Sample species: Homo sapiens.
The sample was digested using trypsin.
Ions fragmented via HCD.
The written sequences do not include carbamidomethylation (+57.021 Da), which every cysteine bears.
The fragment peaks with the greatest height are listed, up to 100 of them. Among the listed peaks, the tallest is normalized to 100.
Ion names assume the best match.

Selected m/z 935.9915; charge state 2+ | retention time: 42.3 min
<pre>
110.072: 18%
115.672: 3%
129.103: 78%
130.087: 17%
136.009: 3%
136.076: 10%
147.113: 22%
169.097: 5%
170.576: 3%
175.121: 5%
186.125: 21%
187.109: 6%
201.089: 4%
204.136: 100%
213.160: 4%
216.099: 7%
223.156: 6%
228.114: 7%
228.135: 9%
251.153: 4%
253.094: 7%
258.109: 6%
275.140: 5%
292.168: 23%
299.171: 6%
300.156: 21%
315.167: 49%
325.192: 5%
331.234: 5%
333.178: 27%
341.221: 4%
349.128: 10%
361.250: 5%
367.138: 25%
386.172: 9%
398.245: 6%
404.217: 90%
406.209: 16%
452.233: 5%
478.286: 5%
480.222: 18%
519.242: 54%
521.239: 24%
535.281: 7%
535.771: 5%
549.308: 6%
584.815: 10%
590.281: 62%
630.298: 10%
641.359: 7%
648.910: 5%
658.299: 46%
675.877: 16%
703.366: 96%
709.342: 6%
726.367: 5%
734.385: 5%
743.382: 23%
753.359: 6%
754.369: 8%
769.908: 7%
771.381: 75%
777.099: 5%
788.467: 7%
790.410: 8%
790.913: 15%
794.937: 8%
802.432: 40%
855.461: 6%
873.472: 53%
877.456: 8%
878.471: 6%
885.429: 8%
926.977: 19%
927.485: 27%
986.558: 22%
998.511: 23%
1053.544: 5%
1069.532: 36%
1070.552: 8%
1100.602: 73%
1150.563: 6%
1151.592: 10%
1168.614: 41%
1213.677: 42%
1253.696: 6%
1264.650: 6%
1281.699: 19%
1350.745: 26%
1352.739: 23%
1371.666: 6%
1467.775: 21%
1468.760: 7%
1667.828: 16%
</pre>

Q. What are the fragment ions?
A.
147.11  y1
204.14  y2
333.18  y3
404.22  y4
519.24  y5
590.28  y6
703.37  y7
802.43  y8
873.47  y9
986.56  y10
1100.60  y11
1213.68  y12
1350.75  y13
675.88  y13^2
790.41  y15^2
292.17  b2
406.21  b3
521.24  b4
658.30  b5
771.38  b6
885.43  b7
998.51  b8
535.28  b9^2
1168.61  b10
584.82  b10^2
1281.70  b11
641.36  b11^2
1352.74  b12
1467.78  b13
734.39  b13^2
769.91  b14^2
1667.83  b15
129.10  y1-H2O
130.09  y1-NH3
186.13  y2-H2O
187.11  y2-NH3
315.17  y3-H2O
855.46  y9-H2O
275.14  b2-NH3
1151.59  b10-NH3
630.30  a5
926.98  precursor-H2O^2
927.49  precursor-NH3^2
201.09  internal AE
213.16  internal VL
223.16  internal HI-CO
228.14  internal IN
251.15  internal HI
253.09  internal DH
258.11  internal ADA
299.17  internal NLA
300.16  internal LAD
341.22  internal INL
367.14  internal NDH
398.25  internal NLAV
480.22  internal NDHI
110.07  Imm-H
136.08  Imm-Y

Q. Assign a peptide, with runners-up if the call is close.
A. YKNDHINLAVLADAEGK
Probability correct: 99%

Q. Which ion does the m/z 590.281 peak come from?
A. The signal at m/z 590.281 is annotated y6: the last 6 residues (ADAEGK), charge 1+.